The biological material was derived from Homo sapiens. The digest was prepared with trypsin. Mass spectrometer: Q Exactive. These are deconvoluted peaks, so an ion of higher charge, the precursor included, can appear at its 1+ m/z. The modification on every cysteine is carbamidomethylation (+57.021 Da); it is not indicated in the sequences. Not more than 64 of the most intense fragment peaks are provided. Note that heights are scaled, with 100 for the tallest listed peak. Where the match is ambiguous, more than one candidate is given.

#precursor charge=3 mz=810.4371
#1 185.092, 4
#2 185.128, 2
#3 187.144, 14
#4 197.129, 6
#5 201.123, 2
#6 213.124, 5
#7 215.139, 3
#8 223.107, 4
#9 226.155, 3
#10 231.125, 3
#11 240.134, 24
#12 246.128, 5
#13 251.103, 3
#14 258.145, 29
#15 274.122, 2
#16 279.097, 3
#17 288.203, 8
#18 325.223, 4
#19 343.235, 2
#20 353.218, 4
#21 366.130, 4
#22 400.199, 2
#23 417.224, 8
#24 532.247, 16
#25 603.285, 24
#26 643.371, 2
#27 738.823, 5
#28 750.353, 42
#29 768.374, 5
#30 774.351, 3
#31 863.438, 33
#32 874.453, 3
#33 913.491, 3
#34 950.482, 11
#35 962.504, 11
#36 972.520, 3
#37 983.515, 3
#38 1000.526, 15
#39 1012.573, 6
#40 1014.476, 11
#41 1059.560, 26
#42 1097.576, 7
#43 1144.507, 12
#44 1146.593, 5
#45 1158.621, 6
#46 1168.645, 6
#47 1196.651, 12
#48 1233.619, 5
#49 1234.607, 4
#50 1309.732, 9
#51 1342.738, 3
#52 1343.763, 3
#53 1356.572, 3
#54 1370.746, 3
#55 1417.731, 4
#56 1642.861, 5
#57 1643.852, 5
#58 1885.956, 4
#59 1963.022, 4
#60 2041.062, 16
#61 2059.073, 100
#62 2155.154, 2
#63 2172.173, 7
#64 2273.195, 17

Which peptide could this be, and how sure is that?
GVTIPYRPKPSSSPVIFAGGQDR
Est. probability: 99%

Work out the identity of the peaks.
185.092 [int(PS)], 187.144 [int(TI-CO)], 197.129 [int(PV)], 201.123 [int(VT)], 215.139 [int(TI)], 226.155 [int(PK)], 240.134 [b3-H2O+], 258.145 [b3+], 353.218 [b4-H2O+], 400.199 [y3-H2O+], 417.224 [int(PYR)], 532.247 [y5+], 603.285 [y6+], 750.353 [y7+], 863.438 [y8+], 962.504 [y9+], 1059.560 [y10+], 1146.593 [y11+], 1233.619 [y12+], 1370.746 [b13+], 1642.861 [y16+], 1643.852 [y16+ isotope], 2041.062 [y19-H2O+], 2059.073 [y19+], 2172.173 [y20+], 2273.195 [y21+]

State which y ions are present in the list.
y5, y6, y7, y8, y9, y10, y11, y12, y16, y19, y20 and y21.